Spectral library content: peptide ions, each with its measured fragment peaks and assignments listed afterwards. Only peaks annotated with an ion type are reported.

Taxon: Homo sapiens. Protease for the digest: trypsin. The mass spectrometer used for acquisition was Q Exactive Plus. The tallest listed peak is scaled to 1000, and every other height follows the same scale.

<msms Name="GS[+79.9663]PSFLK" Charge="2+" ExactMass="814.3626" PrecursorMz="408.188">
<peak_list>
  <ion m_z="120.080" intensity="180" ion="immonium F"/>
  <ion m_z="127.050" intensity="262" ion="b2-H3PO4"/>
  <ion m_z="129.103" intensity="471" ion="y1-H2O"/>
  <ion m_z="130.086" intensity="520" ion="y1-NH3"/>
  <ion m_z="147.112" intensity="537" ion="y1"/>
  <ion m_z="207.112" intensity="47" ion="SF-CO internal"/>
  <ion m_z="224.102" intensity="125" ion="b3-H3PO4"/>
  <ion m_z="225.027" intensity="33" ion="b2"/>
  <ion m_z="235.107" intensity="106" ion="SF internal"/>
  <ion m_z="260.195" intensity="211" ion="y2"/>
  <ion m_z="296.179" intensity="96" ion="y5²⁺"/>
  <ion m_z="311.134" intensity="32" ion="b4-H3PO4"/>
  <ion m_z="330.687" intensity="52" ion="y6-H3PO4²⁺"/>
  <ion m_z="332.159" intensity="86" ion="PSF internal"/>
  <ion m_z="359.199" intensity="1000" ion="prec-H3PO4²⁺"/>
  <ion m_z="458.201" intensity="436" ion="b5-H3PO4"/>
  <ion m_z="494.295" intensity="334" ion="y4"/>
  <ion m_z="571.287" intensity="261" ion="b6-H3PO4"/>
  <ion m_z="591.354" intensity="156" ion="y5"/>
</peak_list>
</msms>
Chance of being right: 99%

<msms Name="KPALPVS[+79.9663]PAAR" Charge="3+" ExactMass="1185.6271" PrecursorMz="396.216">
<peak_list>
  <ion m_z="141.102" intensity="186" ion="PA-CO internal"/>
  <ion m_z="169.097" intensity="620" ion="PA internal"/>
  <ion m_z="175.118" intensity="62" ion="y1"/>
  <ion m_z="207.626" intensity="190" ion="y4²⁺"/>
  <ion m_z="226.154" intensity="35" ion="b2"/>
  <ion m_z="282.180" intensity="184" ion="PAL internal"/>
  <ion m_z="317.193" intensity="185" ion="y3"/>
  <ion m_z="340.198" intensity="594" ion="y7-H3PO4²⁺"/>
  <ion m_z="393.251" intensity="46" ion="b4-NH3"/>
  <ion m_z="410.274" intensity="313" ion="b4"/>
  <ion m_z="414.244" intensity="179" ion="y4"/>
  <ion m_z="481.250" intensity="36" ion="y9²⁺"/>
  <ion m_z="483.261" intensity="46" ion="y5-H3PO4"/>
  <ion m_z="679.386" intensity="1000" ion="y7-H3PO4"/>
</peak_list>
</msms>
Chance of being right: 99%